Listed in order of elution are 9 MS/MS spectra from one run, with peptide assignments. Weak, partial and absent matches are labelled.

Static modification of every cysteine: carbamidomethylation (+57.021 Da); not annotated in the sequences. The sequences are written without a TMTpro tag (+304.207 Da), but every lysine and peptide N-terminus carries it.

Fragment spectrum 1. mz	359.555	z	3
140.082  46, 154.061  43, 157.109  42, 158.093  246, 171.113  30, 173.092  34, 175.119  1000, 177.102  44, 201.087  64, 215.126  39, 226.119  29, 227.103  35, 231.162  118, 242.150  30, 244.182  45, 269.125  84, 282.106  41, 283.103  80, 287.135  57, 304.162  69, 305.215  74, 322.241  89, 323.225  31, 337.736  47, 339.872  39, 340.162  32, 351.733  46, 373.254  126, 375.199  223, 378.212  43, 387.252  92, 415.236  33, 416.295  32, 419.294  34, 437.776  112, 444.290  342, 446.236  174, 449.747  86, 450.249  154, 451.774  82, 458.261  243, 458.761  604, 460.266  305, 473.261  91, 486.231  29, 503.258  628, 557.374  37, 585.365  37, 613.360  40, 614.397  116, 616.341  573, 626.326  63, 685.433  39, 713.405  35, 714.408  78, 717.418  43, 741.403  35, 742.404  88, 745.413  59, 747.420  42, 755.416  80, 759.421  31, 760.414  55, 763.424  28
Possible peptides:
#1 RLGAAER - 95%
Protein match: Endophilin-B2 (Sh3glb2, Q8R3V5)
Observed mass: 1075.643 Da
Matched peaks:
| m/z | ion |
|---|---|
| 175.12 | y1 |
| 304.16 | y2 |
| 375.20 | y3 |
| 446.24 | y4 |
| 503.26 | y5 |
| 616.34 | y6 |
| 231.16 | b1^2+ |
| 351.73 | b4^2+ |
| 387.25 | b5^2+ |
| 451.77 | b6^2+ |
| 157.11 | y1-H2O |
| 158.09 | y1-NH3 |
| 287.14 | y2-NH3 |
| 486.23 | y5-NH3 |
| 557.37 | b2-NH3 |
| 614.40 | b3-NH3 |
| 685.43 | b4-NH3 |
| 171.11 | int(LG) |
| 173.09 | int(AE-CO) |
| 201.09 | int(AE) |
| 242.15 | int(LGA) |
| 305.22 | cleaved tag |

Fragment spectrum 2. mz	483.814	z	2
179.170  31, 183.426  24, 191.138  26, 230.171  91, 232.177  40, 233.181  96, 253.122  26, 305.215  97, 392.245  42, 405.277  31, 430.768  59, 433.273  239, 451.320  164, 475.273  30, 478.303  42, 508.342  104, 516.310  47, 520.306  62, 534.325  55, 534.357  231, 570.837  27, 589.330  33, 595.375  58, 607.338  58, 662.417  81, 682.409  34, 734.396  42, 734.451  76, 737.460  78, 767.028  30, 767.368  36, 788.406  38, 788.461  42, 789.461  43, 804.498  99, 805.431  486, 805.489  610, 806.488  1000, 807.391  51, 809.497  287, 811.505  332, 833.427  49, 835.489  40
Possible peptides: unassigned
Observed mass: 965.613 Da

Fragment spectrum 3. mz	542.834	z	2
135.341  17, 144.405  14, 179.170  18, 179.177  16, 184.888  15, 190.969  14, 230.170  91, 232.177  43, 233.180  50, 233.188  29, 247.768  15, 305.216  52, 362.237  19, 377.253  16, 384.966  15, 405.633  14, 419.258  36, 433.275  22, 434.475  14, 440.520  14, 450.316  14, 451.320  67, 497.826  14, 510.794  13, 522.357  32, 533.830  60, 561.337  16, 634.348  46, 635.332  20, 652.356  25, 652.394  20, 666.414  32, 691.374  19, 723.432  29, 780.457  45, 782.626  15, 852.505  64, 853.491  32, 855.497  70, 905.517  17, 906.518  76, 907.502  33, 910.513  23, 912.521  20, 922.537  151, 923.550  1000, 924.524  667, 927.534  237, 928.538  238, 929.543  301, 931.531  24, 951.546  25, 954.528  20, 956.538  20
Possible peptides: unknown
Observed mass: 1083.653 Da

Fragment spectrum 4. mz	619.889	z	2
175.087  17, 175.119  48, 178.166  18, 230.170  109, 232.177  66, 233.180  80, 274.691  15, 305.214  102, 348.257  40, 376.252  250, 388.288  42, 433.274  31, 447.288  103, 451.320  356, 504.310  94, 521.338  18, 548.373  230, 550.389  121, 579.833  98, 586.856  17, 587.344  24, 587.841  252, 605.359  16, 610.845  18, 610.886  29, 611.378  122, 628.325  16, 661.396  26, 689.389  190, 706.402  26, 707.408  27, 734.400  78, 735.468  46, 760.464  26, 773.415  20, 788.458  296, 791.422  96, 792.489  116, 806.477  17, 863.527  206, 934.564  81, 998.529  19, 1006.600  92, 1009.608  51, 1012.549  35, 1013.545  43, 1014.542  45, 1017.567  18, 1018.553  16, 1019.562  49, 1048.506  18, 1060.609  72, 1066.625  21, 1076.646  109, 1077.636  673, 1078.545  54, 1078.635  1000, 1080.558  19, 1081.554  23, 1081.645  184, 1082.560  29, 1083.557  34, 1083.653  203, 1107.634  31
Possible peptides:
#1 AAGNAVK - 45%
Observed mass: 1237.763 Da
Matched peaks:
| m/z | ion |
|---|---|
| 451.32 | y1 |
| 550.39 | y2 |
| 735.47 | y4 |
| 792.49 | y5 |
| 863.53 | y6 |
| 376.25 | b1 |
| 447.29 | b2 |
| 504.31 | b3 |
| 689.39 | b5 |
| 788.46 | b6 |
| 348.26 | a1 |
| 661.40 | a5 |
| 760.46 | a6 |
| 610.89 | p-H2O^2+ |
| 611.38 | p-NH3^2+ |
| 305.21 | cleaved tag |

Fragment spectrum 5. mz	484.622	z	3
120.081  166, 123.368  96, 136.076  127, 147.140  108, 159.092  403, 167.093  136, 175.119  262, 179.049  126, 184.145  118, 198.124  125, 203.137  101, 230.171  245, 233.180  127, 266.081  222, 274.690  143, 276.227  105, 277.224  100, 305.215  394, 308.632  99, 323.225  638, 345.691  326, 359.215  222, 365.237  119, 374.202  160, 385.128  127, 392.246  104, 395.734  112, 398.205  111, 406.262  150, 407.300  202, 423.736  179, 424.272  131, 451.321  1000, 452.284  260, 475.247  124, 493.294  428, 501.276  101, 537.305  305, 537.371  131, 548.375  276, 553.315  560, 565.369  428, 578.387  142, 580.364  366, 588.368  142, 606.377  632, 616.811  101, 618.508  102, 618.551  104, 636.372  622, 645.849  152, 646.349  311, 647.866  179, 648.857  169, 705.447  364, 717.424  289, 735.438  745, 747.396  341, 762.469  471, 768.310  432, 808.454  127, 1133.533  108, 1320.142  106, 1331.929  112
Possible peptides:
#1 TMVVHEK - 85%
Protein match: Superoxide dismutase [Cu-Zn] (Sod1, P08228)
Observed mass: 1450.844 Da
Matched peaks:
| m/z | ion |
|---|---|
| 451.32 | y1 |
| 580.36 | y2 |
| 717.42 | y3 |
| 359.22 | y3^2+ |
| 406.26 | b1 |
| 537.31 | b2 |
| 636.37 | b3 |
| 735.44 | b4 |
| 501.28 | b6^2+ |
| 305.22 | cleaved tag |

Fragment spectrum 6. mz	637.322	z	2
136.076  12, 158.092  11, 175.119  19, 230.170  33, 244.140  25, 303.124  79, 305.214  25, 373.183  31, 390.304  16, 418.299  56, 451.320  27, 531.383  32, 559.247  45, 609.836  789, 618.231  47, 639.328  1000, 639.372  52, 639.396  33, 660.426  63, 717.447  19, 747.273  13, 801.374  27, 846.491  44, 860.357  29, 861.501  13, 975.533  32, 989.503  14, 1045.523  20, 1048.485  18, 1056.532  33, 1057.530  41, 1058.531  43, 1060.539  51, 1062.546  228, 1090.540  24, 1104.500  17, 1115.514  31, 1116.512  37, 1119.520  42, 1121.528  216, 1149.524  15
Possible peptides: unknown
Observed mass: 1272.629 Da

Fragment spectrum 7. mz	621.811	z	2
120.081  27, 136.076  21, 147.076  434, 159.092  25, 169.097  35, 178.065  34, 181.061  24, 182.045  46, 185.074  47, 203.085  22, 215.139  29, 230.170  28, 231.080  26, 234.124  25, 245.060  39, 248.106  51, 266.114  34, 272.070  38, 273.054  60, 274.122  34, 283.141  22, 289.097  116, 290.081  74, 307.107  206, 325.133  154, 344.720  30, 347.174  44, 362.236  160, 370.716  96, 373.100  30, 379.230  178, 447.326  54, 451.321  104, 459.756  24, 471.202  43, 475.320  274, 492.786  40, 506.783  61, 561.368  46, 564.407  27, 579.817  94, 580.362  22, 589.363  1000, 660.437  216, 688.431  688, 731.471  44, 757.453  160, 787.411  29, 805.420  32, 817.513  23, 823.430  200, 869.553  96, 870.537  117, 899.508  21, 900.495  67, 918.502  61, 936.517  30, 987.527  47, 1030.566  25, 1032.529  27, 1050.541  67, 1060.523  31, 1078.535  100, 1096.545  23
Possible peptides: unidentified
Observed mass: 1241.607 Da

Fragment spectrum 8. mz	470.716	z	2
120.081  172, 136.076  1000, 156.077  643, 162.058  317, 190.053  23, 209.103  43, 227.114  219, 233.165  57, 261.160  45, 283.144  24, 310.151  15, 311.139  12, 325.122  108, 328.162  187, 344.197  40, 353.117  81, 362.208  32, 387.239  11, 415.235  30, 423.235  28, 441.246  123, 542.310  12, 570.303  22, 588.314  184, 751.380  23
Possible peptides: no reliable match
Observed mass: 939.417 Da

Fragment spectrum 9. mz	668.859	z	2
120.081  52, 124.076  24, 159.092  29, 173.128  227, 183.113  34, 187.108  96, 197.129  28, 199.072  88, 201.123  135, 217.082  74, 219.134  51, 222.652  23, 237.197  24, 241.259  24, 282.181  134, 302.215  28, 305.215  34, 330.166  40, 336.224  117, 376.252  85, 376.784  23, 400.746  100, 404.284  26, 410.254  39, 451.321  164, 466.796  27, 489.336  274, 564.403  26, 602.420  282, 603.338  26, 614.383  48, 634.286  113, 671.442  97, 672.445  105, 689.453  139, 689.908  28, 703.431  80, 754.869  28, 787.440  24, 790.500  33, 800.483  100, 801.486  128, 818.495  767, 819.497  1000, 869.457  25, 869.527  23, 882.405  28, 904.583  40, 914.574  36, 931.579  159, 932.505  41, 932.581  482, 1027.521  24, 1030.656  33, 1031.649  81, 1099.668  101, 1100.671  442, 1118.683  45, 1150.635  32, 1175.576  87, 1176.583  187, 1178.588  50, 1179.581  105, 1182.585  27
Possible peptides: unidentified
Observed mass: 1335.703 Da

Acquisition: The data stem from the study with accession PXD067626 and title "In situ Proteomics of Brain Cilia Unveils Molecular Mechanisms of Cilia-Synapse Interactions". This sample is of Mus musculus origin. Conditions of this sample: extract: streptavidin-enriched biotinylated proteins; fraction: fraction 6. Peptides were produced with trypsin as the protease. Fragmentation technique: HCD.